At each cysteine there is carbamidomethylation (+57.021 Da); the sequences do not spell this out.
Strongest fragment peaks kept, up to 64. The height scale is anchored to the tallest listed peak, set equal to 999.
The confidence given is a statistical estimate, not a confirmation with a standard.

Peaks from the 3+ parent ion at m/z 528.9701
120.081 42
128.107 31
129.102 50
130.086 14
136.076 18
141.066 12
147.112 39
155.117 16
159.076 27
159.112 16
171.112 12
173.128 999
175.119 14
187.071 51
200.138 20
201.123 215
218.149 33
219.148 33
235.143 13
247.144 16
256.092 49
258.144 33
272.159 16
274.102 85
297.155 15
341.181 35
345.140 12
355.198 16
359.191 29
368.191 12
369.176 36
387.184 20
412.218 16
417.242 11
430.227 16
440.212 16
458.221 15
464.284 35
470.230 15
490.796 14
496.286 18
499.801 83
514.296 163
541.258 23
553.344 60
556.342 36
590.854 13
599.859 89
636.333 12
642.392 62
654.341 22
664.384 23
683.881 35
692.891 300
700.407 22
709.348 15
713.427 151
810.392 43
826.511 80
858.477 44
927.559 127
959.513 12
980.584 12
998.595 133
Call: SLGESIATIAKPAQAK
Probability: 0.99
Lower-ranked matches: none
Chemical formula: C69H121N19O23
Calculated monoisotopic mass: 1583.8883 Da
Intensity explained: 83%
Order taken from the database: S1-L2, A13-Q14
Fragment assignments: y1 at 147.112, y2 at 218.149, y4 at 417.242, y5 at 514.296, y6 at 642.392, y7 at 713.427, y8 at 826.511, y9 at 927.559, y9 2+ at 464.284, y10 at 998.595, y10 2+ at 499.801, y11 2+ at 556.342, y12 2+ at 599.859, y13 2+ at 664.384, y14 2+ at 692.891, b2 at 201.123, b3 at 258.144, b4 at 387.184, y1-H2O at 129.102, y1-NH3 at 130.086, y2-H2O at 200.138, y10-H2O at 980.584, y10-H2O 2+ at 490.796, y12-H2O 2+ at 590.854, y14-H2O 2+ at 683.881, b4-H2O at 369.176, a2 at 173.128, int(GE-CO) at 159.076, int(LG) at 171.112, int(GE) at 187.071, int(GES-H2O) at 256.092, int(SIA) at 272.159, int(GES) at 274.102, int(PAQ) at 297.155, int(PAQA) at 368.191
Likely also present: VTGTFPPLAR (2+, m/z 529.80): y1 at 175.119, b4 at 359.191, y5 at 553.344, y6 at 700.407, y8 at 858.477

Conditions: In terms of species, the sample is from Marchantia polymorpha. Sample conditions: run type: fraction series; material: thallus with rhizoids; pooled conditions: Tak-1, Tak-2, Mpfer-1, Mpmri-1; extract: strong cation exchange fractionation; fraction: SCX fraction 7. Digestion of the proteins employed trypsin. Precursors were fragmented using HCD; instrument: Q Exactive Plus.